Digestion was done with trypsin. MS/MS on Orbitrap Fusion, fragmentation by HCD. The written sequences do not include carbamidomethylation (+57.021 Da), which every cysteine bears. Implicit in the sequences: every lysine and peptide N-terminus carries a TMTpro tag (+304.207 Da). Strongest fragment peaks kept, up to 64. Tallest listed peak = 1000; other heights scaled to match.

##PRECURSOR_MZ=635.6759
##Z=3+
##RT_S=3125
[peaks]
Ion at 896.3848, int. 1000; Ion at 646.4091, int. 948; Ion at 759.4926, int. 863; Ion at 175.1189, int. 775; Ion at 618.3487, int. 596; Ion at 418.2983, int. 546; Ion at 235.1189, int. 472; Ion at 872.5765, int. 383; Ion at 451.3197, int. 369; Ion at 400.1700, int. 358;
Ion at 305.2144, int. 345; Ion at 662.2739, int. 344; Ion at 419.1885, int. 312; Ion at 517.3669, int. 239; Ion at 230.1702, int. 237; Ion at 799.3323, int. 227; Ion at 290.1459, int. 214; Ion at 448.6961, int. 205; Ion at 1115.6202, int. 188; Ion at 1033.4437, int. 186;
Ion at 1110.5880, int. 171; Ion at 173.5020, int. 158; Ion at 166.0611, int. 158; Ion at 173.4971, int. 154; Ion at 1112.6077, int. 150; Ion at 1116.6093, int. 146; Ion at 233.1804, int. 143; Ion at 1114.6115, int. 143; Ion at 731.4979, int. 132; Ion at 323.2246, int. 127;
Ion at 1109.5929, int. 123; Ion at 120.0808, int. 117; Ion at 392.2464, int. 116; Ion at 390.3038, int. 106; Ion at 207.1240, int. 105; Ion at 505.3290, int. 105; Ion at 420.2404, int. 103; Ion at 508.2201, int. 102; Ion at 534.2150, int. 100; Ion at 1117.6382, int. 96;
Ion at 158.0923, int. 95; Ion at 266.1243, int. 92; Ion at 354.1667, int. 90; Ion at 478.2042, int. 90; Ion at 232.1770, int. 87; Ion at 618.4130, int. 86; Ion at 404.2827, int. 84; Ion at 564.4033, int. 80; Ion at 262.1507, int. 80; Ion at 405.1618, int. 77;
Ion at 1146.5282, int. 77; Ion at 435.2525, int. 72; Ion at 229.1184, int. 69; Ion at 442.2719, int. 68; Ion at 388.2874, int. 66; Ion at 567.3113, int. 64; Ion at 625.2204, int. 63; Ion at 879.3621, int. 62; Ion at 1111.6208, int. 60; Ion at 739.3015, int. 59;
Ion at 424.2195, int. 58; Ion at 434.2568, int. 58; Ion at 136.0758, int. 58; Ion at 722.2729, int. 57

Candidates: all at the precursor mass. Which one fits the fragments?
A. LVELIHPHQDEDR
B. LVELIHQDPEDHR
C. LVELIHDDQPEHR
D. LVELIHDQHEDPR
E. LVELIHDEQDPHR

A, which is LVELIHPHQDEDR. The matched b and y ions number 16 for A, 11 for B, 11 for C, 11 for D and 11 for E.

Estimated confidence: confident
Fragment matches:
* 175.1189 = y1
* 290.1459 = y2
* 419.1885 = y3
* 534.2150 = y4
* 662.2739 = y5
* 799.3323 = y6
* 400.1700 = y6^2
* 896.3848 = y7
* 448.6961 = y7^2
* 1033.4437 = y8
* 1146.5282 = y9
* 418.2983 = b1
* 517.3669 = b2
* 646.4091 = b3
* 759.4926 = b4
* 872.5765 = b5
* 158.0923 = y1-NH3
* 879.3621 = y7-NH3
* 508.2201 = y8-H2O^2
* 390.3038 = a1
* 618.4130 = a3
* 731.4979 = a4
* 207.1240 = internal-HP-CO
* 229.1184 = internal-VE
* 235.1189 = internal-HP
* 266.1243 = internal-HQ
* 478.2042 = internal-PHQD
* 722.2729 = internal-PHQDED
* 305.2144 = whole tag